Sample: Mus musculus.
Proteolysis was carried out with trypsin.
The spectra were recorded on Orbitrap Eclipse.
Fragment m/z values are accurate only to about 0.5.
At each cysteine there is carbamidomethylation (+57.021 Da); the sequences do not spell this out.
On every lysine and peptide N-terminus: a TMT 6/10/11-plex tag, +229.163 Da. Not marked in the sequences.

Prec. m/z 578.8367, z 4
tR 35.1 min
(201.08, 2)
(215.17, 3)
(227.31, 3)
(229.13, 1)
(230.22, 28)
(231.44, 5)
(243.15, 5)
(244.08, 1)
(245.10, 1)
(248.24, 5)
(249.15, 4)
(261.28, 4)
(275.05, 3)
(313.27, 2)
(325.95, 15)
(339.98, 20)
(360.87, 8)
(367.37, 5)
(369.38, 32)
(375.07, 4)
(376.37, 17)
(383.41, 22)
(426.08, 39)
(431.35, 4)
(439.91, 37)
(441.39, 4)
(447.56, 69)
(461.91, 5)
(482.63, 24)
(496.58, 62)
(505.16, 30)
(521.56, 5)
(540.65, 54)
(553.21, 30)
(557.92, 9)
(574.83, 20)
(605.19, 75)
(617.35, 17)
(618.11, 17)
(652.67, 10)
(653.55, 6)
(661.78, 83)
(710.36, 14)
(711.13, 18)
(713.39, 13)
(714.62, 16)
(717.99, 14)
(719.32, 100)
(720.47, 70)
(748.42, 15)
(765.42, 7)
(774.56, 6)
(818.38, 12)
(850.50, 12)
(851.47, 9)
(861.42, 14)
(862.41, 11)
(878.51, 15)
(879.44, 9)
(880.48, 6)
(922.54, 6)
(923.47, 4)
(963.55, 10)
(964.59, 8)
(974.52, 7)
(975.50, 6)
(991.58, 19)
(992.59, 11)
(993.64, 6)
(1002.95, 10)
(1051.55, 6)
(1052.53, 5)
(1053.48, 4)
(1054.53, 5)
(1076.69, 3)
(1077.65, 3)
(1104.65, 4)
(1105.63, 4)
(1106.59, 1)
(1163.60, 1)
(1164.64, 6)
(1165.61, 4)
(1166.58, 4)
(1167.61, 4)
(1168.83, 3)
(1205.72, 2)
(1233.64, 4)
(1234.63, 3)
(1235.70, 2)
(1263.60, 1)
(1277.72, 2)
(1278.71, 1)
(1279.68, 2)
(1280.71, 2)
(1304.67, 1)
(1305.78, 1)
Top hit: RYESLLLEADCKK
Confidence: 99%
Modified residues: only the fixed ones
Chemical formula: C94[13C]12H177N22[15N]3O29S
Protein match: Fucose mutarotase (Fuom, Q8R2K1)
Organism: Mus musculus
Residues whose order the peaks leave open: R1-E3
Fragment assignments: 376.37 y1, 367.37 y2 2+, 447.56 y3 2+, 540.65 y5 2+, 605.19 y6 2+, 661.78 y7 2+, 717.99 y8 2+, 774.56 y9 2+, 818.38 y10 2+, 339.98 b3 2+, 765.42 b4, 383.41 b4 2+, 878.51 b5, 439.91 b5 2+, 991.58 b6, 496.58 b6 2+, 1104.65 b7, 553.21 b7 2+, 1233.64 b8, 617.35 b8 2+, 1304.67 b9, 710.36 b10 2+, 748.42 b4-NH3, 861.42 b5-NH3, 850.50 a5, 652.67 y7-H2O 2+ or b9 2+, 879.44 b5 13C, 992.59 b6 13C, 1234.63 b8 13C